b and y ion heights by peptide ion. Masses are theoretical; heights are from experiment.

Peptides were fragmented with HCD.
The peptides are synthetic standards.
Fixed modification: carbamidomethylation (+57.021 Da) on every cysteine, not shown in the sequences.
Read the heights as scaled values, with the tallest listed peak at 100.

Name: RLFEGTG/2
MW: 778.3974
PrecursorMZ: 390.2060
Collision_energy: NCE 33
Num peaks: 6
177.087 26 y2
270.192 28 b2
417.261 87 b3
546.303 89 b4
603.325 100 b5
704.373 4 b6

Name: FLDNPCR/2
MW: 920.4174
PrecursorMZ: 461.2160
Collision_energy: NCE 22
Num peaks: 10
175.119 2 y1
261.160 26 b2
335.150 1 y2
376.187 9 b3
387.682 3 y6^2+
432.202 22 y3
490.230 4 b4
546.245 21 y4
661.272 100 y5
774.356 14 y6

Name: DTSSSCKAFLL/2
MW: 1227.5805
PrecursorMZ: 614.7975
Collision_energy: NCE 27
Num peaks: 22
132.102 49 y1
217.082 40 b2
245.186 74 y2
304.114 4 b3
383.655 2 b7^2+
391.146 2 b4
392.254 3 y3
419.174 10 b8^2+
419.728 2 y7^2+
478.178 2 b5
492.708 15 b9^2+
506.760 3 y9^2+
549.250 14 b10^2+
591.386 8 y5
638.209 3 b6
751.417 12 y6
766.304 5 b7
837.341 41 b8
925.481 19 y8
984.409 100 b9
1012.513 29 y9
1097.493 26 b10

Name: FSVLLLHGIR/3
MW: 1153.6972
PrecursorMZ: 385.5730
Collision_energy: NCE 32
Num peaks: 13
175.119 24 y1
235.108 12 b2
241.645 47 y4^2+
288.203 4 y2
298.187 21 y5^2+
345.224 47 y3
354.729 26 y6^2+
411.271 24 y7^2+
460.806 7 y8^2+
482.283 93 y4
595.367 100 y5
708.452 78 y6
821.536 52 y7